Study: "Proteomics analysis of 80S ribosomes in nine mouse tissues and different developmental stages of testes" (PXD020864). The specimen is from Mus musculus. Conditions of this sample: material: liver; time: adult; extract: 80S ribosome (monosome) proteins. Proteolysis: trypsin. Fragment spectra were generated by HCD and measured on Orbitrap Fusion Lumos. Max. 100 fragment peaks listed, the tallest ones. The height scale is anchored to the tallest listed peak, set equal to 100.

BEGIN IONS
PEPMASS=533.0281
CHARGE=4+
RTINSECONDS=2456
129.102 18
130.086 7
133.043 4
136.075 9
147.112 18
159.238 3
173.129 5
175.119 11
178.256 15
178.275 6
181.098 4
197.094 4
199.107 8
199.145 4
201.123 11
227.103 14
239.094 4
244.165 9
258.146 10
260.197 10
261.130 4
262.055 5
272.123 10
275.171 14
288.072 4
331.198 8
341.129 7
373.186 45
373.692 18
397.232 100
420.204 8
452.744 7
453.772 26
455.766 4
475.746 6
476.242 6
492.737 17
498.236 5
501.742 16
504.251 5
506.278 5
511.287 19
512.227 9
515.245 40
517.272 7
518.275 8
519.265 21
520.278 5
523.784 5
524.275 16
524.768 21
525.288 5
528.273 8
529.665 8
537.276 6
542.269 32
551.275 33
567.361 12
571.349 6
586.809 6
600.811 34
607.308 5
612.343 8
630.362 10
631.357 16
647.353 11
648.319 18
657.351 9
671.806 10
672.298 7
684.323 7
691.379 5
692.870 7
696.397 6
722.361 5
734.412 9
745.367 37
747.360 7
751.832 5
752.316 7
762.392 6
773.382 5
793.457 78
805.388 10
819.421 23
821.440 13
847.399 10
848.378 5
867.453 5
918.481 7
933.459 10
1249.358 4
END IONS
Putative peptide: ELHAQGHQTVVLAPEVNMR (prob. 99%)
PTMs: none; Precursor mass error: -0.7 ppm; Explained intensity: 25%; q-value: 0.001; Source protein: UDP-glucuronosyltransferase (Ugt1a5, B2RT14); Precursor neutral mass: 2128.083 Da; Residues whose order the peaks leave open: E1-T9, N17-M18
What each peak is:
175.119 → y(1)
373.186 → y(6)^2
420.204 → y(3)
492.737 → b(9)-18^2
501.742 → b(9)^2
519.265 → y(4)
542.269 → b(10)-18^2
551.275 → b(10)^2
600.811 → b(11)^2
648.319 → y(5)
657.351 → b(12)^2
692.870 → b(13)^2
745.367 → y(6)